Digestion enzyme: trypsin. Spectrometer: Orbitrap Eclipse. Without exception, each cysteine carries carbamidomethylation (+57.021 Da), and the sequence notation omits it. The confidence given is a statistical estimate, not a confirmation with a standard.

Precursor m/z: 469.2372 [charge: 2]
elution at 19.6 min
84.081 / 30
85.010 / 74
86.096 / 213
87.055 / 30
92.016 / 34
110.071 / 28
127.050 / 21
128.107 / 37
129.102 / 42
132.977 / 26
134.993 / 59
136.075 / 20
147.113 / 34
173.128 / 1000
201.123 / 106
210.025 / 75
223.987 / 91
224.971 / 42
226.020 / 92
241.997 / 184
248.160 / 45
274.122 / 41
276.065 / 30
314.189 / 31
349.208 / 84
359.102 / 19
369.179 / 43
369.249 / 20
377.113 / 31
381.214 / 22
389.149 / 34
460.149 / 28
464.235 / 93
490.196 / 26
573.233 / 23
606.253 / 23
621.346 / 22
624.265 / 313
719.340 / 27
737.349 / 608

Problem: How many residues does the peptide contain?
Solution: Peptide length = 8 residues.

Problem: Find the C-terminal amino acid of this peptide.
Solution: Lysine, symbol K.

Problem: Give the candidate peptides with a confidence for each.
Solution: SIICDTTK (prob. 99%)

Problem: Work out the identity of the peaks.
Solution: imm K-17 84.081, imm L/I 86.096, y_1-18 129.102, y_1 147.113, a_2 173.128, b_2 201.123, y_2 248.160, internal IC 274.122, internal CD 276.065, y_3 349.208, internal CDT-18 359.102, y_6(2+) 369.179, internal CDT 377.113, internal ICD 389.149, y_4 464.235, internal ICDT 490.196, y_5-18 606.253, y_5 624.265, y_6-18 719.340, y_6 737.349

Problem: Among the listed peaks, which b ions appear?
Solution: b2.

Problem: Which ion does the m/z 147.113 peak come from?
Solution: What appears at m/z 147.113 is y_1, namely the last residue (K), charge 1+.